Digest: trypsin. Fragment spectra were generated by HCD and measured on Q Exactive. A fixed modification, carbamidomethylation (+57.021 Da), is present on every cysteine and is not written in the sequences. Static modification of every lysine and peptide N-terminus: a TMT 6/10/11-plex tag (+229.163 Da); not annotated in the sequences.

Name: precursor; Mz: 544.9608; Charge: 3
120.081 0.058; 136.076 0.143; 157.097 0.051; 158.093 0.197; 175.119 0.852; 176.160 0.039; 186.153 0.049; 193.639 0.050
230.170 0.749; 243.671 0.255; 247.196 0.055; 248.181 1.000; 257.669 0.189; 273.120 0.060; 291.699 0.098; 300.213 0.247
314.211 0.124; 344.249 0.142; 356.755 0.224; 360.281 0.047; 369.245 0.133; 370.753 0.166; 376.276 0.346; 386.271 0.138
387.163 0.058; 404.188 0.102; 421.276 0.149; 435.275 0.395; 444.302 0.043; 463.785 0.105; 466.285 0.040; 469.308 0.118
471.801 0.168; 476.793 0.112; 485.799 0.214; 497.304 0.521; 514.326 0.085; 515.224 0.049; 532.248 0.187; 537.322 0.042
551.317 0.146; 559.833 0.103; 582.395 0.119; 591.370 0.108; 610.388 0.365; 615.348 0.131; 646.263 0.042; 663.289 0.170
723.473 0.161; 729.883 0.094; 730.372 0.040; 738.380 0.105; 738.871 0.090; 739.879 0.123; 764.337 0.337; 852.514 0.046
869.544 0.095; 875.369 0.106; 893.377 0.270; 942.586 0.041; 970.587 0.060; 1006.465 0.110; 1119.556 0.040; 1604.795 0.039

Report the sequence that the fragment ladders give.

For the precursor at m/z 544.9608 in charge state 3+, the neutral mass is 1631.861 Da.

With water plus a proton (19.018) as the starting point, the y ladder from the C-terminus reads:
y1 175.119: +156.101 = R
y3 404.188: +229.069 = possibly D + N (order not shown)
y4 532.248: +128.060 = Q
y5 663.289: +131.041 = M
y6 764.337: +101.048 = T
y7 893.377: +129.040 = E
y8 1006.465: +113.088 = L/I
y9 1119.556: +113.091 = L/I
How far from the last y ion to MH+? 513.31 = possibly Q + R, after taking off the terminal +229.16 (order not shown)

b ions: N-terminus first, starting mass one proton (1.007):
b1 386.271: +385.264 = R with the terminal +229.16
b2 514.326: +128.055 = Q
b ion 869.544: +355.218 = residues not identified by this step
b ion 970.587: +101.043 = T

These singly charged ions give only part of the sequence: RQLLETMQ[229.069]R. Leu and Ile weigh the same, so both are written L.

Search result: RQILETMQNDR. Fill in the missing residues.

- ND: calculated 229.070, observed 229.069
The whole peptide comes to 1631.862 Da, against 1631.861 measured.

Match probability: 99%
Fragment assignments:
- y(1), 175.119
- whole tag, 230.170
- b(2)-17, 497.304
- b(5)^2, 435.275
- b(3)-17, 610.388
- y(6), 764.337
- y(7), 893.377
- b(6)^2, 485.799
- y(1)-17, 158.093
- b(2)^2, 257.669
- y(4), 532.248
- y(5), 663.289
- b(4)^2, 370.753
- b(4)-17, 723.473
- b(7)^2, 551.317
- b(1), 386.271
- b(8)^2, 615.348
- b(3)^2, 314.211
- b(6)-18^2, 476.793
- y(8), 1006.465
- y(7)-18, 875.369
- y(3), 404.188
- b(5), 869.544
- b(10)^2, 729.883
- b(2), 514.326
- y(2)-17, 273.120
- b(6), 970.587
- y(3)-17, 387.163
- b(1)^2, 193.639
- y(4)-17, 515.224
- b(5)-17, 852.514
- y(5)-17, 646.263
- y(9), 1119.556